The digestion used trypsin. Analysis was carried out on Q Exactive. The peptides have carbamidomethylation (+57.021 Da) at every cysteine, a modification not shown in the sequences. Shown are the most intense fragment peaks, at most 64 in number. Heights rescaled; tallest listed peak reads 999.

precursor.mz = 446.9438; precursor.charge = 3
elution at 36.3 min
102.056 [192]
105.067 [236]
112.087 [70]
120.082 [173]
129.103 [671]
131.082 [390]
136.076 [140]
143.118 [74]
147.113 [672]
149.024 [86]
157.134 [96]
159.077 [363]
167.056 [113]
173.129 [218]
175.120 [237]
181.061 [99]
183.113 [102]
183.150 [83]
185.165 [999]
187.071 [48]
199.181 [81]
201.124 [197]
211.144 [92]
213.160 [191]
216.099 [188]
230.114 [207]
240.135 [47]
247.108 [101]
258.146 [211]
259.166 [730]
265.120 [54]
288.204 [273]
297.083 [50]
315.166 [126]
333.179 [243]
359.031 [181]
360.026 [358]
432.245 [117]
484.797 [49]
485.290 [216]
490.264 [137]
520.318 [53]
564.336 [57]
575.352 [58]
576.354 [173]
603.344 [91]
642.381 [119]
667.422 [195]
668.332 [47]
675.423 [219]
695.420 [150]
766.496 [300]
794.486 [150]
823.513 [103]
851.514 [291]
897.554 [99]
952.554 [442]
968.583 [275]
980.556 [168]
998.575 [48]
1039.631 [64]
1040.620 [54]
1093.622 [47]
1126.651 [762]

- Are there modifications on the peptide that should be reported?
  No, none to report.

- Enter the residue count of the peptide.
  Its length is 13 residues.

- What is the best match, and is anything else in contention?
  VLSAAVRPIVGEK
Confidence: high

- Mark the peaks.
  102.056 (immonium E) | 112.087 (immonium R-NH3) | 129.103 (y1-H2O) | 147.113 (y1) | 185.165 (a2) | 213.160 (b2) | 230.114 (internal SAA) | 258.146 (y2-H2O) | 315.166 (y3-H2O) | 333.179 (y3) | 432.245 (y4) | 484.797 (y9^2) | 520.318 (y10^2) | 642.381 (y6) | 766.496 (a8) | 794.486 (b8) | 897.554 (y8) | 968.583 (y9) | 1039.631 (y10) | 1126.651 (y11)